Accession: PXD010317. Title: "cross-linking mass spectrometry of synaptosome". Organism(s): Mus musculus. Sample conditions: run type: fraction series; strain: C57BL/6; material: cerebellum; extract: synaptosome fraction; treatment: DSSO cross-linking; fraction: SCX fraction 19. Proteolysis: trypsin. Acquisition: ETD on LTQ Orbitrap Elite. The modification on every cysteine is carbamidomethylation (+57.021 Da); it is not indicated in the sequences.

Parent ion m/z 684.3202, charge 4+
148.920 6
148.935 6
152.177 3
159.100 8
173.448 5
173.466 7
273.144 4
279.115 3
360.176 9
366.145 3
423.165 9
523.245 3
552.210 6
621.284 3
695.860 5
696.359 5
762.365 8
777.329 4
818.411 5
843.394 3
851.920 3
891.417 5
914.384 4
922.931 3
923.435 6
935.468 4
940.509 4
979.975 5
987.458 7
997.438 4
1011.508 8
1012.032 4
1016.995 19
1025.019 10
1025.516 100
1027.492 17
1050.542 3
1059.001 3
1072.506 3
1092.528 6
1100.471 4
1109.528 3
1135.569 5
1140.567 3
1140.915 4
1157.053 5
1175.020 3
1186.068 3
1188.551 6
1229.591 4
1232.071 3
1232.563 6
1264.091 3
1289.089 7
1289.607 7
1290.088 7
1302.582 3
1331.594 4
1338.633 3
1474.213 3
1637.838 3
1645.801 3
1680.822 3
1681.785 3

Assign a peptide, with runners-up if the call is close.
TCSGEQPHWTGSVPFREAPAYSNR - 0.99

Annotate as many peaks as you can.
159.100 = z1, 273.144 = z2, 360.176 = z3, 523.245 = z4, 762.365 = z7, 891.417 = z8, 695.860 = z12++, 818.411 = z15++, 979.975 = z17++, 1092.528 = z19++, 1157.053 = z20++, 279.115 = c2, 366.145 = c3, 423.165 = c4, 552.210 = c5, 777.329 = c7, 914.384 = c8, 1100.471 = c9, 922.931 = c16++, 987.458 = c17++, 1188.551 = c21++, 1232.071 = c22++, 1289.089 = c23++, 696.359 = z12++ iso1, 1232.563 = c22++ iso1

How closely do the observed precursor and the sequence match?
The theoretical m/z is 684.3161, which gives an error of +6.0 ppm.

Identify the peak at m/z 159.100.
The ion at m/z 159.100 is z1, corresponding to the last residue (R), charge 1+.